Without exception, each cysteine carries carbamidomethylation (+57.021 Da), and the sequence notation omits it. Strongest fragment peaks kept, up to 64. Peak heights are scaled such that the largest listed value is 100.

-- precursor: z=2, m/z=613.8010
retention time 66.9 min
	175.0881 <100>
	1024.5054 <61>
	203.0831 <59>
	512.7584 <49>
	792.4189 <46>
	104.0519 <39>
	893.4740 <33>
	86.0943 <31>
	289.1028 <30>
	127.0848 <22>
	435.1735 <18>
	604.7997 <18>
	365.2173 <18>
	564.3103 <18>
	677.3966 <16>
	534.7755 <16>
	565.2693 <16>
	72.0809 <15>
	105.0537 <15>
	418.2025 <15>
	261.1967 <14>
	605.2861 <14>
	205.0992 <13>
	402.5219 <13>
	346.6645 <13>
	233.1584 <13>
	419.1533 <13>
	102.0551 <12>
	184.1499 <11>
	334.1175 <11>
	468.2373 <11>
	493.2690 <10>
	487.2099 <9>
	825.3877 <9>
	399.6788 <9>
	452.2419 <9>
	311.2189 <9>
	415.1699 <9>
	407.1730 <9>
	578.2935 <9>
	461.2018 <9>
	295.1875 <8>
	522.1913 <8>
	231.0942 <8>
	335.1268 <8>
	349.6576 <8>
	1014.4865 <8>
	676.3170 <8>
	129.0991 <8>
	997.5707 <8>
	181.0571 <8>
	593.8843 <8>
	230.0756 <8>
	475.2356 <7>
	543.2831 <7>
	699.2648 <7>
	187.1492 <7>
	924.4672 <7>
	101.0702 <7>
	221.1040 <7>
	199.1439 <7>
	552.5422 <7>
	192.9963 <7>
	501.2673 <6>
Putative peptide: AMMTDLAQAFK 99%
Formula: C53H87N13O16S2 | Calculated mass: 1225.5835 Da | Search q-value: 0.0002 | Order not shown by the fragments: A1-M2, A9-K11
What each peak is: {"365.2173": "y3 +AFK", "493.2690": "y4 +Q", "564.3103": "y5 +A", "677.3966": "y6 +L", "792.4189": "y7 +D", "893.4740": "y8 +T", "1024.5054": "y9 +M", "512.7584": "y9^2", "203.0831": "b2 +AM", "334.1175": "b3 +M", "435.1735": "b4 +T", "175.0881": "a2", "407.1730": "a4", "604.7997": "parent-18^2", "605.2861": "parent-17^2", "461.2018": "internal-MTDL", "86.0943": "Imm-L/I", "101.0702": "Imm-Q", "104.0519": "Imm-M"}

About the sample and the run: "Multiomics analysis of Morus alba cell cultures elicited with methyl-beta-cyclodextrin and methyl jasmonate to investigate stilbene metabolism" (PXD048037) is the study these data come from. The sample originates from Morus alba. Recorded for this sample: material: suspension culture cells; extract: total protein, phenol extraction, tryptic digest; time: 48 h. The digesting enzyme was trypsin. Peptides were fragmented with CID and the spectra were recorded on 6550 iFunnel Q-TOF LC/MS.